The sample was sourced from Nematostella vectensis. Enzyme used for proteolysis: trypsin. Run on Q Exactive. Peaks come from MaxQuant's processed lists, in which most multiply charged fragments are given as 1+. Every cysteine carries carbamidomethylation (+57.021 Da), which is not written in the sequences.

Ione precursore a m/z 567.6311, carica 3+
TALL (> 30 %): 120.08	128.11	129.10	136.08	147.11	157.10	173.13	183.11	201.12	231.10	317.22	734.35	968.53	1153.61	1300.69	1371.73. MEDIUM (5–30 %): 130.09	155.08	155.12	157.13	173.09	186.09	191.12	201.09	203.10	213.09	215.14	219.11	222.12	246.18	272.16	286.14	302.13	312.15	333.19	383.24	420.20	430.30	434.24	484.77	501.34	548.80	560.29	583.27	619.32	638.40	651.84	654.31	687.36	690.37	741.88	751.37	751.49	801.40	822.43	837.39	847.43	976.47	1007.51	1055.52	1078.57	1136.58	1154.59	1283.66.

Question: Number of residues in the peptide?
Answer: Residue count: 16.

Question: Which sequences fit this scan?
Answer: {"VTEAFGQGCLHAIAVK": "high"}

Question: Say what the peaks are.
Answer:
120.08: immonium F
129.10: y1-H2O
130.09: y1-NH3
147.11: y1
173.09: int EA-CO
173.13: a2
183.11: b2-H2O
186.09: int GQ
191.12: int AF-CO
201.09: int EA
201.12: b2
203.10: int TE-CO
213.09: int TE-H2O
219.11: int AF
231.10: int TE
246.18: y2
302.13: int TEA
312.15: b3-H2O
317.22: y3
430.30: y4
484.77: y9 2+
501.34: y5
548.80: y10 2+
638.40: y6
741.88: y14-H2O 2+
801.40: y15 2+
968.53: y9
1136.58: y11-NH3
1153.61: y11
1283.66: y12-NH3
1300.69: y12
1371.73: y13

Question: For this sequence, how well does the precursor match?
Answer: Calculation gives m/z 567.6311, hence an error of -0.1 ppm.

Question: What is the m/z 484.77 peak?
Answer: At m/z 484.77: y9 2+, corresponding to the last 9 residues (GCLHAIAVK), charge 2+.

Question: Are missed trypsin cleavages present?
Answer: There are none.

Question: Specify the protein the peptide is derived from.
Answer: Orn/DAP/Arg decarboxylase 2 N-terminal domain-containing protein (NEMVEDRAFT_v1g237274, A7SHW6), residues 51 to 66.